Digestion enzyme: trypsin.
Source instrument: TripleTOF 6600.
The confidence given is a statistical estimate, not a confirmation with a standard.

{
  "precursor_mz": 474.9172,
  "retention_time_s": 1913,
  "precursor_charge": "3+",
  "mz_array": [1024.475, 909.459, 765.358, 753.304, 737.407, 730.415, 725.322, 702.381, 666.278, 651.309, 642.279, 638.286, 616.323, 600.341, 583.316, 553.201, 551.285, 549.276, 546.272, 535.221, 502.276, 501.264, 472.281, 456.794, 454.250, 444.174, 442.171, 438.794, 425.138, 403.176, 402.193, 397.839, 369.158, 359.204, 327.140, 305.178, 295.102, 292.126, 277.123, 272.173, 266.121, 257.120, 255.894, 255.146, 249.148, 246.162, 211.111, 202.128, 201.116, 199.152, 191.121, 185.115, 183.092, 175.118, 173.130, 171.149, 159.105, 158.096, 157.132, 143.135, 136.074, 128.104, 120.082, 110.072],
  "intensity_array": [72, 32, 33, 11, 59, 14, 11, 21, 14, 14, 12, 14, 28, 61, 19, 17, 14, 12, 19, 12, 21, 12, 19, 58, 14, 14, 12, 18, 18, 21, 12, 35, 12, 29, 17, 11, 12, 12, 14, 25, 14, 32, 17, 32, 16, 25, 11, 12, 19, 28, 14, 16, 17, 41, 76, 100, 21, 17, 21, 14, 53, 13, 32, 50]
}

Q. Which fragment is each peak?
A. 175.118 y1 +R; 272.173 y2 +P; 359.204 y3 +S; 472.281 y4 +L; 600.341 y5 +Q; 737.407 y6 +H; 909.459 y8 +GD; 1024.475 y9 +D; 255.146 y2-NH3; 583.316 y5-NH3; 171.149 a2; 425.138 int DGDH; 110.072 imm H

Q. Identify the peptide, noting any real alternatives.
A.
* VVSIDGDHQLSPR [99%]

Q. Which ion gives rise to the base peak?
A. You are looking at a2 at m/z 171.149, which corresponds to the first 2 residues (VV), charge 1+, minus CO.

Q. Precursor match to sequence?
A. The theoretical m/z is 474.9160, which gives an error of +2.4 ppm.

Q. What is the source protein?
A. glycine oxidase (Cgl2039, Q8NNY8), residues 128 to 140.

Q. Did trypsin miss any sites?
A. Zero.